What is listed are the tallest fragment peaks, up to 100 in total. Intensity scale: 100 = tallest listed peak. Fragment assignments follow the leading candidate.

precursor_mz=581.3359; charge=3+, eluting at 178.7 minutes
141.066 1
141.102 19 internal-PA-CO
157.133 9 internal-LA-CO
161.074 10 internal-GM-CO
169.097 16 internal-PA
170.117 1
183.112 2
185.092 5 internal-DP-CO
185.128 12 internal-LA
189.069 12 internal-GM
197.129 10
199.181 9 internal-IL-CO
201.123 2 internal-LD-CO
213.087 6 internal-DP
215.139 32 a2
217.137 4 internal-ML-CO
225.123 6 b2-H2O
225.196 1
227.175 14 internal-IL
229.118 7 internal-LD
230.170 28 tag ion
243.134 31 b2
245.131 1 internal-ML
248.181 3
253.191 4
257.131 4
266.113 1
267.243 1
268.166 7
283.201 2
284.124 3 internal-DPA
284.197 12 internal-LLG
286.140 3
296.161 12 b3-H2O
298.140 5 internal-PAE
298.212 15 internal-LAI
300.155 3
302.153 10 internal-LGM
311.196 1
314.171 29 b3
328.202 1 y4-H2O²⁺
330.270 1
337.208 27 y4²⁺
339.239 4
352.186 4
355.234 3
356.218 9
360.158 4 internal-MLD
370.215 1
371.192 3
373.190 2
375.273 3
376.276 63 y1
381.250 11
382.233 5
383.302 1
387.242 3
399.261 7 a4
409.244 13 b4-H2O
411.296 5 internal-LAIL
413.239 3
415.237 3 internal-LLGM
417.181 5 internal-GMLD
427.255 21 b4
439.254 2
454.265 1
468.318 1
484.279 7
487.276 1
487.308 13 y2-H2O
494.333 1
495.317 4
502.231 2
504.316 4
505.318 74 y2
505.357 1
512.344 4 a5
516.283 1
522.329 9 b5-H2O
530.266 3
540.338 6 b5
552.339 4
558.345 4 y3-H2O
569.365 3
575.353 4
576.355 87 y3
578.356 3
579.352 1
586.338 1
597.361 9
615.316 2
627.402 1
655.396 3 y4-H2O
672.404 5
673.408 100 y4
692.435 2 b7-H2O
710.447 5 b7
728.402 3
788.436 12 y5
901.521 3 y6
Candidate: ELAILLGMLDPAEK[+229.1629]
Confidence: fairly confident, 95%
Chemical formula: C76[13C]4H137N16[15N]O23S | Calculated monoisotopic mass: 1740.9898 Da | Backbone bonds with an ion: 11 of 13 | Protein match: Peroxiredoxin-6 (PRDX6, P30041) | Protein positions: 109-122 | Precursor neutral mass: 1740.986 Da

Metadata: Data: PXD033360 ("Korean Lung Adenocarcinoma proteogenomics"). Sample species: Homo sapiens. Sample conditions: material: lung tissue; clinical group: never-smoker lung adenocarcinoma without EGFR or ALK alteration; extract: tryptic peptides, high-pH reversed-phase fraction, global proteome; fraction: 21. Digest: trypsin. Which instrument and fragmentation? Q Exactive and HCD.